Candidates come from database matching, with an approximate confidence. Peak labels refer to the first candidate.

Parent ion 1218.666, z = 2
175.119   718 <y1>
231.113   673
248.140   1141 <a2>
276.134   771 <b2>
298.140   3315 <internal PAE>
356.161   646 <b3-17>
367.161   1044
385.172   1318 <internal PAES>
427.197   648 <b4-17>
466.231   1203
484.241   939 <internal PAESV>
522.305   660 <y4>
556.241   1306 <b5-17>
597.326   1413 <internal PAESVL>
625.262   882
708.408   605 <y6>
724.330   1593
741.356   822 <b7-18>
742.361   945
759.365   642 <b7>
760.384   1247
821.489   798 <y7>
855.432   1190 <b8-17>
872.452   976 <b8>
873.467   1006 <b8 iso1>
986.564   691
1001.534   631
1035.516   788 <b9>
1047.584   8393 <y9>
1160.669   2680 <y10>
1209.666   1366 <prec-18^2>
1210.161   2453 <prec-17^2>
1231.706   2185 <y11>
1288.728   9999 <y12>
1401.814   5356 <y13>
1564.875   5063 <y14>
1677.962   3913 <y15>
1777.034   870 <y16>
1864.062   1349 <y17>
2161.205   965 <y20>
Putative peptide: QFPAESVLYLGALPELSVSFLR, probability 0.99
PTMs: none
Chemical formula: C115H178N26O32
Monoisotopic mass: 2435.3100 Da
Share of listed intensity explained: 88%
Bond coverage: 14 of 21
Protein: Catabolite repressor/activator (cra, A0A6L9JHL9)

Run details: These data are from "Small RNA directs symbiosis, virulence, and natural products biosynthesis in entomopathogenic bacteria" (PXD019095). The sample under study is from Photorhabdus laumondii. Peptides were generated by digestion with trypsin. Analysis was carried out on Q Exactive.